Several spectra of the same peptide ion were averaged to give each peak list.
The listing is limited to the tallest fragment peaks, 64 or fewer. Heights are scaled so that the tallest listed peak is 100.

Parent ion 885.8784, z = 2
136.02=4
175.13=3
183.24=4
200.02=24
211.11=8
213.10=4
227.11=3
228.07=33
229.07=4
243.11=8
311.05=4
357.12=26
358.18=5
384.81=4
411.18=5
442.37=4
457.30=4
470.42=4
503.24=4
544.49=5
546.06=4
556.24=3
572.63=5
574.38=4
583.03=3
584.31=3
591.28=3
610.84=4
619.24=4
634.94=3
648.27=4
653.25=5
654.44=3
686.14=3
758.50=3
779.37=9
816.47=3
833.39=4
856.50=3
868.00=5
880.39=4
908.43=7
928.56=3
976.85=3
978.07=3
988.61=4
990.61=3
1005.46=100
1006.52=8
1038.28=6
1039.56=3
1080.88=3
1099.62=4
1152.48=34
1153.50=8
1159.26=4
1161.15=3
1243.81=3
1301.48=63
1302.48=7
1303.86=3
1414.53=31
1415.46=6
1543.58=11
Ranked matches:
* NLELC(mmts)FPEMSEQER: 99%
Modified residues: methylthio (MMTS) blocking on C5
Matched intensity: 72%
Backbone bonds with an ion: 9 of 13
Protein: Lipid A biosynthesis lauroyltransferase (lpxL, P0ACV0)
Protein's organism: Escherichia coli
Ions assigned: [(1005.46, "y8"), (1301.48, "y10"), (1152.48, "y9"), (228.07, "b2"), (1414.53, "y11"), (357.12, "b3"), (200.02, "a2"), (1543.58, "y12"), (779.37, "y6"), (211.11, "b2-NH3"), (1153.50, "y9 M+1"), (1006.52, "y8 M+1"), (908.43, "y7"), (1302.48, "y10 M+1"), (1415.46, "y11 M+1"), (358.18, "b3 M+1"), (442.37, "a4"), (619.24, "b5"), (648.27, "y5"), (503.24, "y8 2+"), (591.28, "a5"), (175.13, "y1")]

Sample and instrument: The sample was taken from Escherichia coli. Tandem mass spectra were obtained by HCD. Expect fragment mass errors of up to 0.5 m/z.